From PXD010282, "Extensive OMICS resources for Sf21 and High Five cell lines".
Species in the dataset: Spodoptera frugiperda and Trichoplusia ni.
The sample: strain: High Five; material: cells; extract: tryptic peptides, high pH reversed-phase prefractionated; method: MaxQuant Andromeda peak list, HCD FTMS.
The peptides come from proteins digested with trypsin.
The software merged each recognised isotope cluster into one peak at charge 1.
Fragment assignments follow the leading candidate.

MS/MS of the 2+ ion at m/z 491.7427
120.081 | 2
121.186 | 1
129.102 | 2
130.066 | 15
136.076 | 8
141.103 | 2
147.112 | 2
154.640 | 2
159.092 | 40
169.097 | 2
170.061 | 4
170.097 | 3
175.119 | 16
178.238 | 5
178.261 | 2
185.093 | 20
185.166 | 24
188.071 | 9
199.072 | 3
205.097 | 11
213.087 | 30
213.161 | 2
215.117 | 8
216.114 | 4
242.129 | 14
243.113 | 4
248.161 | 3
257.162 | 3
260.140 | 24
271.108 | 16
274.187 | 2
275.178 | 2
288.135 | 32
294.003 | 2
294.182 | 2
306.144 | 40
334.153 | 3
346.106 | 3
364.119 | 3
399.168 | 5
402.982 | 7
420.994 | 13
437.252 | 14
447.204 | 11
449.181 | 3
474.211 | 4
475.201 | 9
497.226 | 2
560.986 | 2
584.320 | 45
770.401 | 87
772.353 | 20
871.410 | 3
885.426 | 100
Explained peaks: y(1) 175.12 | y(2) 274.19 | y(3) 437.25 | y(4) 584.32 | y(5) 770.40 | y(6) 885.43 | b(2) 213.09 | b(3) 399.17 | y(2)-NH3 257.16 | a(2) 185.09 | int WF 334.15 | int DWF 449.18 | F immonium 120.08 | Y immonium 136.08 | W immonium 159.09
Sequence: PDWFYVR - 0.99
Mods: none
Calculated monoisotopic mass: 981.4709 Da
Mass error: -0.0 ppm
Backbone bonds with an ion: 6 of 6
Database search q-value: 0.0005
Neutral mass: 981.471 Da
Cleavage: one end was not made by the enzyme